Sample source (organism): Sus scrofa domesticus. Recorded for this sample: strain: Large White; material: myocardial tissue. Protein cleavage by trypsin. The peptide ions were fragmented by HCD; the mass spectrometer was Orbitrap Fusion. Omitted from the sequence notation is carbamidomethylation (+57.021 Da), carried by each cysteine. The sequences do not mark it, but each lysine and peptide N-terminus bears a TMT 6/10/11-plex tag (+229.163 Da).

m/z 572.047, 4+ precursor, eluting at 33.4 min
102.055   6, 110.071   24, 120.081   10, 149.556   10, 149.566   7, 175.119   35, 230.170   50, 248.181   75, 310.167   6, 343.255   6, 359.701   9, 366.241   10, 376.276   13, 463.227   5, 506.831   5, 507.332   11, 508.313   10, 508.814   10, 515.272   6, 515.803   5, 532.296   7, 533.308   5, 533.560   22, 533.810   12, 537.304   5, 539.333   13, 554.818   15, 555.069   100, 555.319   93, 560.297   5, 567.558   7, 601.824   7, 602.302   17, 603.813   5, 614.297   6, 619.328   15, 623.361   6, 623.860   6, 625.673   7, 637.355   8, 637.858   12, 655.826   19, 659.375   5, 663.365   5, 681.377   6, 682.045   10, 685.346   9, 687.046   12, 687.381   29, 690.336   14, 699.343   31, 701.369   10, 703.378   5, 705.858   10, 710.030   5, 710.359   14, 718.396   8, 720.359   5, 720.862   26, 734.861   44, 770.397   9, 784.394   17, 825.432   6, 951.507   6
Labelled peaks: y1 175.119; y5 532.296; y6 619.328; y6^2+ 310.167; y7 718.396; y7^2+ 359.701; y12^2+ 560.297; y13^2+ 603.813; y15^2+ 705.858; b5 515.272; b13^2+ 655.826; b14^2+ 699.343; b15^2+ 734.861; b16^2+ 784.394; y6-NH3 602.302; b14-H2O^2+ 690.336; F immonium 120.081; tag ion 230.170
Putative peptide: GGGGGGFRGFSSGSAVVSGGSRR
Assignment confidence: 0.99
Alternative assignments: none close
PTMs: only the fixed ones | Chemical formula: C92[13C]4H154N33[15N]O31 | Calculated mass: 2284.1624 Da | Share of listed intensity explained: 31% | Bond coverage: 11 of 22 | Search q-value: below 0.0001 | Source protein: Keratin, type II cytoskeletal 2 epidermal (KRT2, P35908)